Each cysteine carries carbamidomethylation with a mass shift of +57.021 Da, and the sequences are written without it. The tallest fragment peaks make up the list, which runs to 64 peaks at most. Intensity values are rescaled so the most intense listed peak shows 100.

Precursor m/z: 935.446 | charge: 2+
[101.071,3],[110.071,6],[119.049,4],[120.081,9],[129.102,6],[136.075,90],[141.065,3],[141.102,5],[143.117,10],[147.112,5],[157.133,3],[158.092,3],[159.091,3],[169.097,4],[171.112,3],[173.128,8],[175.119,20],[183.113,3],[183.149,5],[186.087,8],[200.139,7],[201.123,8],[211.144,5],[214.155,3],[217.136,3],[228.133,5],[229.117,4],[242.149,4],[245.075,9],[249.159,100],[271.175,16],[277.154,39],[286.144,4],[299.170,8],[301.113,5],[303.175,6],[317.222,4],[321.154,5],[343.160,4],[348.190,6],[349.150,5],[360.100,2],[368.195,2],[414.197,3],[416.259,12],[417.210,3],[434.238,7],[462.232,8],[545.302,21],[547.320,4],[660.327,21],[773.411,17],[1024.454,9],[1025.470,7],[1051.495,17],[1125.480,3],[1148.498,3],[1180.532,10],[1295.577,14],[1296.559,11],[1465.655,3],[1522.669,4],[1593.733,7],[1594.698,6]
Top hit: YIAGGIDEDYLDELQR, very high
PTMs: none
Molecular formula: C82H124N20O30
Matched intensity: 73%
Bonds covered: 13 of 15
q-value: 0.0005
Observed mass: 1868.877 Da
Marked peaks: y1+ +R at 175.119; y2+ +Q at 303.175; y3+ +L at 416.259; y4+ +E at 545.302; y5+ +D at 660.327; y6+ +L at 773.411; y8+ +DY at 1051.495; y9+ +E at 1180.532; y10+ +D at 1295.577; y12+ +GI at 1465.655; y14+ +AG at 1593.733; b2+ +YI at 277.154; b3+ +A at 348.190; b5+ +GG at 462.232; y1-NH3+ at 158.092; a2+ at 249.159; a5+ at 434.238; int. GI-CO at 143.117; int. GI at 171.112; int. AGG at 186.087; int. ID-CO at 201.123; int. LQ-CO at 214.155; int. GGI at 228.133; int. ID at 229.117; int. LQ at 242.149; int. DE at 245.075; int. IAGG at 299.170; int. GGID at 343.160; int. DED at 360.100; immonium Q at 101.071; immonium Y at 136.075

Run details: Protease for the digest: trypsin. MS instrument: Q Exactive. Note that fragments of known charge are reported as if singly charged.